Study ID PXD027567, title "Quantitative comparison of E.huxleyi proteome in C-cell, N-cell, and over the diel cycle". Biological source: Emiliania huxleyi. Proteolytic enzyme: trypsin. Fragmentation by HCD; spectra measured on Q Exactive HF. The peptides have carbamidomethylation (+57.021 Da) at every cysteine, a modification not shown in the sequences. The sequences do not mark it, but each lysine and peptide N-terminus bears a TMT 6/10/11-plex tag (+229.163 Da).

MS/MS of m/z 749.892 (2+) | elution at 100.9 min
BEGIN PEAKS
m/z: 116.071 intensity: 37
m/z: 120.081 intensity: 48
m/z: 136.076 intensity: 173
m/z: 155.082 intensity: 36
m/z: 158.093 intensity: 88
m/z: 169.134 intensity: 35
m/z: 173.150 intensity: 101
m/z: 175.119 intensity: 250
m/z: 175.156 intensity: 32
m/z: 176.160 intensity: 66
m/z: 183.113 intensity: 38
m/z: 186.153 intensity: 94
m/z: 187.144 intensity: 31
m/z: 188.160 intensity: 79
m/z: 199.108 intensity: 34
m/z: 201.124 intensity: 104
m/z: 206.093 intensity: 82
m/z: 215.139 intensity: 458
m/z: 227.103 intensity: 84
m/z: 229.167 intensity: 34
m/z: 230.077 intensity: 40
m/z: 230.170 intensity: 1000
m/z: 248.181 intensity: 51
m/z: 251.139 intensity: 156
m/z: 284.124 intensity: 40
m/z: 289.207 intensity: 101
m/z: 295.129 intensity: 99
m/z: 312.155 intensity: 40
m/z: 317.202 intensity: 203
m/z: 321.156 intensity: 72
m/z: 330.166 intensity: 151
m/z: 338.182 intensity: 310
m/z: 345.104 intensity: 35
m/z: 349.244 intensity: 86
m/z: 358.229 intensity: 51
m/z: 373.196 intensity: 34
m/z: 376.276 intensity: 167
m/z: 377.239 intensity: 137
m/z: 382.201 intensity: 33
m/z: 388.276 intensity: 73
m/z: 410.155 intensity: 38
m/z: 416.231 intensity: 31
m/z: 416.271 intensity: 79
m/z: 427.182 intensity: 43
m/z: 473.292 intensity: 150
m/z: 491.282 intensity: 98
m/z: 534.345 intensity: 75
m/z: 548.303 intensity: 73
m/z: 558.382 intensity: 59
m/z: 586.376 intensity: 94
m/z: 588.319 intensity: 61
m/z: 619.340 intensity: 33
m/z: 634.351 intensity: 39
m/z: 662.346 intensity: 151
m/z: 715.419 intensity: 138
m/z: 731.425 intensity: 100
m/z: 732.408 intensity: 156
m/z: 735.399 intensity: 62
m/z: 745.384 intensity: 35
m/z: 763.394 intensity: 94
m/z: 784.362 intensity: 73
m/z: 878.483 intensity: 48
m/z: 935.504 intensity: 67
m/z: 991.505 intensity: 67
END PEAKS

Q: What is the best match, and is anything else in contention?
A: SVGLEYGPEYR, 99%

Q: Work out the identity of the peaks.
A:
136.076  Y immonium
158.093  y1-NH3
175.119  y1
230.170  intact tag
284.124  internal GPE
289.207  a1
317.202  b1
321.156  y2-NH3
338.182  y2
388.276  a2
416.271  b2
473.292  b3
558.382  a4
586.376  b4
715.419  b5
784.362  y6
878.483  b6
935.504  b7

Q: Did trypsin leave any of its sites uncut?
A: Zero.